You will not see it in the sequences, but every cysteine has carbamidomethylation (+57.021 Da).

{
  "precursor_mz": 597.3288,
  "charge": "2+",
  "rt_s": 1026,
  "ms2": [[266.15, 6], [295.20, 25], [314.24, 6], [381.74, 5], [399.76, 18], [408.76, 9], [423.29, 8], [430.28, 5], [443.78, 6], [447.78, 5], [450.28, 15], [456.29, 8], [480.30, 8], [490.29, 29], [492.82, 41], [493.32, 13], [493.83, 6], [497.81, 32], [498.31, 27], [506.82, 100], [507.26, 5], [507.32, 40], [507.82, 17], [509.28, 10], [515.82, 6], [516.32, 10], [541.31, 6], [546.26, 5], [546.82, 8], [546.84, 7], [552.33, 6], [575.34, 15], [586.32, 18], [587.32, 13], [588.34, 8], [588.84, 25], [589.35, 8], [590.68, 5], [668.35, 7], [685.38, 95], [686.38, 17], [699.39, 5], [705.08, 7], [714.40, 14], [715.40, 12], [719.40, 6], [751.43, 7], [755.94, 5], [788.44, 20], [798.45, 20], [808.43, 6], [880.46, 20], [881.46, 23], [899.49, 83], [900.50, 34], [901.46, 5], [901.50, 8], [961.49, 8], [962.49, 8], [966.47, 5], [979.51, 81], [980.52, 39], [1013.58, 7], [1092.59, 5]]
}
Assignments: y2 = 295.20 | b3 = 314.24 | y3 = 423.29 | b8++ = 450.28 | y4 = 480.30 | y8++ = 490.29 | b9++ = 506.82 | y9++ = 546.82 | b6 = 714.40 | y6 = 751.43 | y7 = 880.46 | b8-H2O = 881.46 | b8 = 899.49 | b8 13C = 900.50 | y8-H2O = 961.49 | y8-NH3 = 962.49 | y8 = 979.51 | y8 13C = 980.52 | y9 = 1092.59
Matches:
#1 TLVERDGKLY: near certain
Molecular formula: C53H88N14O17; Calculated monoisotopic mass: 1192.6452 Da; Error: -1.8 ppm; Share of listed intensity explained: 46%; Bonds covered: 8 of 9; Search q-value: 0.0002; Source protein: Cytosolic non-specific dipeptidase (CNDP2, Q96KP4); Location: 117-126; Protein's organism: Homo sapiens; Neutral mass: 1192.643 Da; Stretches of unproven order: R5-D6

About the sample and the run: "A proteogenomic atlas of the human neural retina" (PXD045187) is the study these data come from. Sample origin: Homo sapiens. Sample details: material: neural retina; clinical group: healthy (no visual impairment). Protease used: chymotrypsin. The data come from timsTOF Pro 2. Fragments were measured at unit resolution, so match them within 0.5 m/z.